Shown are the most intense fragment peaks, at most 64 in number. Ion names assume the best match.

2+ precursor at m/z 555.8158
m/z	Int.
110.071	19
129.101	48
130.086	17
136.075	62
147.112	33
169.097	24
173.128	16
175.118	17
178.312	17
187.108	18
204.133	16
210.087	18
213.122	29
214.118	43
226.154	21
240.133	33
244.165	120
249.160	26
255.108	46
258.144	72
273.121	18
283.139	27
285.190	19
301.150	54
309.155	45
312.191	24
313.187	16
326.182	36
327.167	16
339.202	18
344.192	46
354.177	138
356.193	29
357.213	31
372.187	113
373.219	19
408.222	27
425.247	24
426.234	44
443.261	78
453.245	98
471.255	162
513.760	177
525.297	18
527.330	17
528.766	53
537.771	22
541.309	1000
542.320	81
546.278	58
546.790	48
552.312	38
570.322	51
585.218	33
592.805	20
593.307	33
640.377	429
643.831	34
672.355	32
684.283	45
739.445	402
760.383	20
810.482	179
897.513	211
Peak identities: 169.097 is internal PA, 175.118 is y1+, 187.108 is internal VS, 214.118 is b3+, 240.133 is internal VSA-H2O, 258.144 is internal VSA, 283.139 is b4-H2O+, 301.150 is b4+, 344.192 is a5+, 354.177 is b5-H2O+, 356.193 is y3-NH3+, 357.213 is internal VSAV, 372.187 is b5+, 373.219 is y3+, 443.261 is a6+, 453.245 is b6-H2O+, 471.255 is b6+, 541.309 is y5+, 552.312 is b7-H2O+, 570.322 is b7+, 640.377 is y6+, 739.445 is y7+, 810.482 is y8+, 897.513 is y9+
First choice: GGVSAVVPAPTR (confident)
Modified residues: none | Chemical formula: C48H83N15O15 | Monoisotopic mass: 1109.6193 Da | Precursor mass error: -2.0 ppm | Matched intensity: 69% | Bonds covered: 7 of 11 | Precursor neutral mass: 1109.617 Da

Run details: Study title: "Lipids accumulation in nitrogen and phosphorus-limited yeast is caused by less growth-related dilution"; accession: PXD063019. Species listed for the study: Yarrowia lipolytica and Rhodotorula toruloides. Conditions of this sample: strain: IFO0880; material: cells; method: label-free data-dependent acquisition, Orbitrap Fusion Lumos. Digestion enzyme: trypsin. Fragmentation by HCD.